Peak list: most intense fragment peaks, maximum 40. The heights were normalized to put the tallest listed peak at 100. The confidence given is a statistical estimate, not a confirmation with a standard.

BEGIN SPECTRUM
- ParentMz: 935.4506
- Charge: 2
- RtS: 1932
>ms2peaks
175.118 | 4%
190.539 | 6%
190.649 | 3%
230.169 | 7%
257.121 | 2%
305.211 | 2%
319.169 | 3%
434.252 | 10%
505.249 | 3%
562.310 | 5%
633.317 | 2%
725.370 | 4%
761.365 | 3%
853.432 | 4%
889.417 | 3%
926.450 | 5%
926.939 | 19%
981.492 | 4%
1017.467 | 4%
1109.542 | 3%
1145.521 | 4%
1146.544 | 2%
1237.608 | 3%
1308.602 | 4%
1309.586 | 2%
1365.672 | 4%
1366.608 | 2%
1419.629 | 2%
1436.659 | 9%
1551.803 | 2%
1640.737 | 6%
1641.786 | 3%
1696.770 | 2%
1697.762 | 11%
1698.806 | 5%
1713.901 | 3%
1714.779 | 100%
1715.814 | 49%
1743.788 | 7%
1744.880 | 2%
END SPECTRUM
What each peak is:
y1+ +R: 175.12
y3+ +GS: 319.17
y4+ +W: 505.25
y5+ +Q: 633.32
y6+ +Q: 761.37
y7+ +Q: 889.42
y8+ +Q: 1017.47
y9+ +Q: 1145.52
y10+ +Y: 1308.60
y11+ +Q: 1436.66
b1+ +[TMTpro]-E: 434.25
b2+ +Q: 562.31
b3+ +Y: 725.37
b4+ +Q: 853.43
b5+ +Q: 981.49
b6+ +Q: 1109.54
b7+ +Q: 1237.61
b8+ +Q: 1365.67
y11-NH3+: 1419.63
precursor-H2O++: 926.45
precursor-NH3++: 926.94
intact tag: 305.21
ID: [TMTpro]-EQYQQQQQWGSR (0.99)
Molecular formula: C74[13C]7H121N23[15N]2O26
Theoretical neutral mass: 1868.9090 Da
Mass error: -12.0 ppm
Cleavages seen: 10 of 11

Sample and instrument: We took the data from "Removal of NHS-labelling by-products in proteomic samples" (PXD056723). Organisms in this study: Homo sapiens and Bos taurus. Cleaved with trypsin. Fragment spectra were generated by HCD and measured on Orbitrap Ascend.